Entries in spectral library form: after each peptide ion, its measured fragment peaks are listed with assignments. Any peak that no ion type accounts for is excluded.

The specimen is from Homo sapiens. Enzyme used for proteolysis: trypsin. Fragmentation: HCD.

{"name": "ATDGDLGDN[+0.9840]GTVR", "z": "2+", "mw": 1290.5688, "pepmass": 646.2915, "mz_values": [145.062, 145.097, 155.081, 158.093, 171.113, 173.056, 173.092, 175.119, 189.087, 199.071, 201.125, 217.082, 256.094, 257.161, 270.108, 274.102, 274.187, 288.082, 288.117, 327.130, 345.142, 373.173, 375.238, 389.131, 401.170, 432.256, 442.158, 460.169, 474.223, 530.252, 547.284, 555.236, 662.310, 701.324, 719.331, 814.407, 815.394, 832.415, 947.440, 986.452, 1004.463, 1119.492], "intensity_values": [2.3, 33.9, 16.6, 1.7, 1.4, 5.9, 24.5, 15.3, 3.5, 3.2, 3.1, 6.3, 2.9, 2.7, 11.7, 4.5, 2.7, 21.0, 1.7, 2.0, 2.6, 1.6, 1.7, 8.8, 1.7, 37.1, 5.4, 7.8, 1.6, 1.4, 34.6, 2.7, 17.4, 2.3, 100.0, 1.9, 1.9, 53.1, 16.6, 2.3, 34.8, 38.7], "annotation": ["int. DG-28", "a2", "b2-18", "y1-17", "int. LG", "int. DG", "b2", "y1", "int. TD-28", "int. TD-18", "int. TV", "int. TD", "int. TDG-18", "y2-17", "b3-18", "int. TDG", "y2", "int. DGD", "b3", "b4-18", "b4", "int. N[+0.9840]GTV", "y3", "int. TDGD", "int. DGDL", "y4", "b5-18", "b5", "y9^2+", "y5-17", "y5", "b6-18", "y6", "y7-18", "y7", "y8-18", "y8-17", "y8", "y9", "y10-18", "y10", "y11"]}
Match probability: 99%